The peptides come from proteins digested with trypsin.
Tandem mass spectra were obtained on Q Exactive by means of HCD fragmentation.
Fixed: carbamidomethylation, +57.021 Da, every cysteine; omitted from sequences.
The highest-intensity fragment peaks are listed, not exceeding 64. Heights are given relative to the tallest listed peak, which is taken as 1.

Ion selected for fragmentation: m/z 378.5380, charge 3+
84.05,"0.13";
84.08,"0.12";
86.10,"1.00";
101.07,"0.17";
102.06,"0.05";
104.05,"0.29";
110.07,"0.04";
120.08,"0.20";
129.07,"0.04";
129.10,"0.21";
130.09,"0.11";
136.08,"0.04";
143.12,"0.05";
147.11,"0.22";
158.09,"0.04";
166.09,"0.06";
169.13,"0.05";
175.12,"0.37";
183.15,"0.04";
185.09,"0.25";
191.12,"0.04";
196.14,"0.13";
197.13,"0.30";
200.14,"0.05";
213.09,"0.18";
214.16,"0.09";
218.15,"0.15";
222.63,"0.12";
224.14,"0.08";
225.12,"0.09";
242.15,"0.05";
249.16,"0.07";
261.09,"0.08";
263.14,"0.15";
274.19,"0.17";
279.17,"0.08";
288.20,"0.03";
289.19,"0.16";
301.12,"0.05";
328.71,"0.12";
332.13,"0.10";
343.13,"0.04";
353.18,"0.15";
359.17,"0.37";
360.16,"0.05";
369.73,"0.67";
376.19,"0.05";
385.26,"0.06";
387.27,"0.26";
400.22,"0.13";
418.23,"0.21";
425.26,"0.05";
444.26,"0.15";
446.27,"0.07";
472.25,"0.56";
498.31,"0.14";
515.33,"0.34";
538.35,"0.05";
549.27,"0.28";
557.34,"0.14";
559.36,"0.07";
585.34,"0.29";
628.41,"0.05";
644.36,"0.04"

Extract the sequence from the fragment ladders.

Precursor neutral mass is 1132.592 Da (m/z 378.5380, charge state 3+).

y series, read from the C-terminus, beginning at water plus a proton (19.018):
y1 147.11: +128.09 = K
y2 218.15: +71.04 = A
y3 289.19: +71.04 = A
y4 418.23: +129.04 = E
y5 549.27: +131.04 = M
Taking the last y ion from MH+ leaves 584.33 = a stretch of undetermined residues

b series, N-terminal end first, starting from the mass of a proton (1.007):
b 359.17: +358.16 = a stretch of undetermined residues
b 472.25: +113.08 = L/I
b 585.34: +113.09 = L/I

Partial sequence: [358.16 Da]LLMEAAK. Any L could be I.

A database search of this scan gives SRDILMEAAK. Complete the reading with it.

- SRD: calculated 358.160, observed 358.16
Its calculated mass is 1132.591 Da, and the precursor gives 1132.592.

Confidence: very strong
Peak labels:
84.05: immonium E-H2O
84.08: immonium K-NH3
86.10: immonium L/I
102.06: immonium E
104.05: immonium M
129.10: y1-H2O
130.09: y1-NH3
147.11: y1
200.14: y2-H2O
218.15: y2
289.19: y3
332.13: int. MEA
359.17: b3
400.22: y4-H2O
418.23: y4
444.26: a4
472.25: b4
498.31: int. RDIL
549.27: y5
557.34: a5
585.34: b5